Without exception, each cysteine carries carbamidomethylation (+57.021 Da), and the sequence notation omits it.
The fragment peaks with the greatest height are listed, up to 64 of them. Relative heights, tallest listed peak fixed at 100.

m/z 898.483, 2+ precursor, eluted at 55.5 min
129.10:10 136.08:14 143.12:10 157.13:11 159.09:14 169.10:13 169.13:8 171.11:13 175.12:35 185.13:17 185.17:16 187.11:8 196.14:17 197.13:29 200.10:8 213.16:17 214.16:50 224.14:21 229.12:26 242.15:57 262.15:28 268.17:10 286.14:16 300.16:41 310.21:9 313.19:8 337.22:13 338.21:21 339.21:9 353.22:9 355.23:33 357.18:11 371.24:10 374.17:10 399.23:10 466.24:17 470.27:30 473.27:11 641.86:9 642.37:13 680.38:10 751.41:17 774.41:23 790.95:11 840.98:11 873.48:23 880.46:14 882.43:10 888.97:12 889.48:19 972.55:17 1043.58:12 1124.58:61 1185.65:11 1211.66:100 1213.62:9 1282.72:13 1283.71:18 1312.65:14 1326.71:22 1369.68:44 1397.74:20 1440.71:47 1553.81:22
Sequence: LDAVADPAAVVGAVAVDSR - 0.99
Mods: none
Elemental formula: C77H130N22O27
Cleavages seen: 10 of 18
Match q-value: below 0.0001
Protein: UDP-N-acetylmuramoyl-tripeptide--D-alanyl-D-alanine ligase (murF, Q0RNP5)
Species: Frankia alni
Observed mass: 1794.951 Da
Stretches of unproven order: L1-D2, D6-A8, G12-D17
Annotated peaks: {"175.12": "y1", "262.15": "y2", "774.41": "y8", "873.48": "y9", "972.55": "y10", "1043.58": "y11", "1326.71": "y14", "1397.74": "y15", "229.12": "b2", "300.16": "b3", "399.23": "b4", "889.48": "prec-H2O++", "242.15": "int(AVA)", "286.14": "int(DAV)", "339.21": "int(PAAV)", "357.18": "int(DAVA)"}

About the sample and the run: The biological source of the sample is Frankia alni ACN14a. Digestion of the proteins employed trypsin. Instrument: Q Exactive.